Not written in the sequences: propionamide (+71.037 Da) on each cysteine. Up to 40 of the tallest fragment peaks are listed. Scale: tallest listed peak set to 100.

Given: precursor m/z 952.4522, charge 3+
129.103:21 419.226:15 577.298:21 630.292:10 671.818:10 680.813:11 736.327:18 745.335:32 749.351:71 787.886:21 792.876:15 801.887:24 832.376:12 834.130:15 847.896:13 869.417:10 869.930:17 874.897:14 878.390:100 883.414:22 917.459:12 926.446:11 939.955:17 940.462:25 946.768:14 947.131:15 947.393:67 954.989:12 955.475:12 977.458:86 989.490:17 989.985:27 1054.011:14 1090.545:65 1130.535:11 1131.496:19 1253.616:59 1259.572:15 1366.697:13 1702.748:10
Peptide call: LADCSDRDPSKTELYLVEGDSAGGSAK [fairly confident]
Modified residues: only the fixed ones
Calculated mass: 2854.3291 Da
Error: +2.0 ppm
Explained intensity: 82%
Bonds covered: 12 of 26
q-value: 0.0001
Observed mass: 2854.335 Da
Assigned peaks:
878.39  y10
977.46  y11
749.35  y9
947.39  b8
1090.55  y12
1253.62  y13
745.34  b13++
989.99  b17++ iso1
940.46  b16++ iso1
801.89  b14++
883.41  b15++
577.30  y7
129.10  y1-H2O
736.33  b13-H2O++
989.49  b17++
939.96  b16++
419.23  y5
1259.57  b11
792.88  b14-H2O++
874.90  b15-NH3++
1054.01  b18++
1366.70  y14
832.38  b7
954.99  y19++
680.81  b12++
630.29  b11++
671.82  b12-H2O++

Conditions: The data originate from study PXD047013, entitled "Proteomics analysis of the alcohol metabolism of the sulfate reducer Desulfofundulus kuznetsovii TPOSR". The sample material stems from Desulfofundulus sp. TPOSR. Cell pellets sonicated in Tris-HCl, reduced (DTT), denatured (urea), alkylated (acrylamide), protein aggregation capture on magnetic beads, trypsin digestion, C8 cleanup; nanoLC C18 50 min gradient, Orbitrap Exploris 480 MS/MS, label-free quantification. Sample conditions: strain: TPOSR (DSM 110707); genome: GCF_011393055.1; material: cells; treatment: lactate (20 mM) as electron donor; time: mid-exponential phase. The sample was digested using trypsin. MS instrument: Orbitrap Exploris 480 | fragmentation: HCD.